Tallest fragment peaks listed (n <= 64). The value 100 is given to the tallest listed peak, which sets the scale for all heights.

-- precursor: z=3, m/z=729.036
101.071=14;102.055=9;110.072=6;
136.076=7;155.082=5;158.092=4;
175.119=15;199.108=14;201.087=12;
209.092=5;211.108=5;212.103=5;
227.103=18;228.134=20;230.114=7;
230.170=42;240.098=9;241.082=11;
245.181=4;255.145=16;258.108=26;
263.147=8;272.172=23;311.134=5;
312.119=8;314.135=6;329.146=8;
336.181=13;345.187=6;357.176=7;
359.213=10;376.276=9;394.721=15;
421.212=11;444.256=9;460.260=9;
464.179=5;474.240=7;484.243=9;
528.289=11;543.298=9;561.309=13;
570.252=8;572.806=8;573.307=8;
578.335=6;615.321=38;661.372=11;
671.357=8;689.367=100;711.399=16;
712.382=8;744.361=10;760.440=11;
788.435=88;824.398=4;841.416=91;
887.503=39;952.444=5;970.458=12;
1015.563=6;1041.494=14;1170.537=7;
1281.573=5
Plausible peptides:
- [TMT6plex]-ETTQVVQEAEPESGAQPR (99%)
Modifications: a TMT 6/10/11-plex tag on the N-terminus; Molecular formula: C88[13C]4H150N25[15N]O35; Calculated mass: 2184.0861 Da; Share of listed intensity explained: 82%; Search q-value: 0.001; Precursor neutral mass: 2184.086 Da; Order not shown by the fragments: G14-Q16
Matched peaks: 101.071 = Imm-Q | 102.055 = Imm-E | 158.092 = y1-NH3 | 175.119 = y1 | 199.108 = internal EP-CO | 201.087 = internal EA | 209.092 = internal EP-H2O | 212.103 = internal TQ-H2O | 227.103 = internal EP | 228.134 = internal QV | 230.114 = internal TQ | 230.170 = cleaved tag | 240.098 = internal QE-H2O | 255.145 = y2-NH3 | 258.108 = internal QE | 272.172 = y2 | 311.134 = internal QEA-H2O | 314.135 = internal PES | 329.146 = internal QEA | 357.176 = internal VQE | 359.213 = b1 | 421.212 = y8²⁺ | 460.260 = b2 | 528.289 = y5 | 543.298 = b3-H2O | 561.309 = b3 | 570.252 = internal PESGAQ | 615.321 = y6 | 661.372 = a4 | 671.357 = b4-H2O | 689.367 = b4 | 744.361 = y7 | 760.440 = a5 | 788.435 = b5 | 841.416 = y8 | 887.503 = b6 | 952.444 = y9-H2O | 970.458 = y9 | 1015.563 = b7 | 1041.494 = y10 | 1170.537 = y11 | 1281.573 = y12-NH3

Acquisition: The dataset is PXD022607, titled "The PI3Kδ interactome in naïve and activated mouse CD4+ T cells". Organism(s): Mus musculus. Experimental condition: material: CD4+ T cell blasts; extract: streptavidin affinity purification; mixed: p110δ-AviTag vs control pull-down, unstimulated vs TCR-stimulated. The digest was prepared with trypsin. Acquired on Q Exactive Plus with HCD.